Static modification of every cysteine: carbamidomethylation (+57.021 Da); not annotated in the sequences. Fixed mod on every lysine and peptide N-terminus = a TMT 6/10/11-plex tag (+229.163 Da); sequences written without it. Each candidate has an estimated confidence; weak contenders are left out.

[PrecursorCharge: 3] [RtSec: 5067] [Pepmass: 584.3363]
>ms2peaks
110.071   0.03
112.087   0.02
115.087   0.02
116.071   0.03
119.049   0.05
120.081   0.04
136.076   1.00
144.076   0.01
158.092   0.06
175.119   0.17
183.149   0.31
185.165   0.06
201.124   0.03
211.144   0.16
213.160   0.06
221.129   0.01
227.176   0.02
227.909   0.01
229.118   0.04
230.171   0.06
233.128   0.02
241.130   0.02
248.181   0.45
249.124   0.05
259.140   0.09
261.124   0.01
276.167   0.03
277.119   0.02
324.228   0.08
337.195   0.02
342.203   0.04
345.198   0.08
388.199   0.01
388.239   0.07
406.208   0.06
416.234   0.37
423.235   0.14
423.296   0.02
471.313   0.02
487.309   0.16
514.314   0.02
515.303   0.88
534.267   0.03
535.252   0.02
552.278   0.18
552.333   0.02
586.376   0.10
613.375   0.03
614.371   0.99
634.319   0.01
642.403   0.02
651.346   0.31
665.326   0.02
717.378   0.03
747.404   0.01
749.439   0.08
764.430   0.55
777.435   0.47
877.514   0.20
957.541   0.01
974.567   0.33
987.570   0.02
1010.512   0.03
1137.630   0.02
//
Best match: DAVVYPILVEFTR [0.99]
Molecular formula: C80[13C]4H132N17[15N]O22; Monoisotopic mass: 1749.9868 Da; Precursor error: +0.1 ppm; Explained intensity: 90%; Bond coverage: 12 of 12; Source protein: Hypoxia up-regulated protein 1 (HYOU1, Q9Y4L1); Position in protein: 439-451; Precursor neutral mass: 1749.987 Da; Order taken from the database: none
Fragment matches: 112.087 (Imm-R-NH3), 120.081 (Imm-F), 136.076 (Imm-Y), 158.092 (y_1-NH3), 175.119 (y_1), 183.149 (int. PI-CO), 185.165 (int. LV-CO), 201.124 (int. VE-CO), 211.144 (int. PI), 213.160 (int. LV), 221.129 (int. FT-CO), 227.176 (int. IL), 229.118 (int. VE), 230.171 (whole tag), 233.128 (int. YP-CO), 249.124 (int. FT), 259.140 (y_2-NH3), 261.124 (int. YP), 276.167 (y_2), 277.119 (int. EF), 324.228 (int. PIL), 342.203 (int. LVE), 345.198 (b_1), 388.239 (a_2), 406.208 (y_3-NH3), 416.234 (b_2), 423.235 (y_3), 423.296 (int. PILV), 487.309 (a_3), 515.303 (b_3), 534.267 (y_4-H2O), 535.252 (y_4-NH3), 552.278 (y_4), 586.376 (a_4), 614.371 (b_4), 634.319 (y_5-NH3), 651.346 (y_5), 747.404 (y_6-NH3), 749.439 (a_5), 764.430 (y_6), 777.435 (b_5), 877.514 (y_7), 957.541 (y_8-NH3), 974.567 (y_8), 987.570 (b_7), 1137.630 (y_9)

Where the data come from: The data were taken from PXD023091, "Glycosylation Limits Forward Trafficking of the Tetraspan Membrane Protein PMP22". Sample from Homo sapiens. The sample: strain: HEK293; material: cell lysate; treatment: anti-myc co-immunoprecipitation (PMP22 bait); extract: anti-myc immunoprecipitate; method: TMT 6-plex, MudPIT LC-MS/MS. Digestion was done with trypsin. Fragmentation by HCD.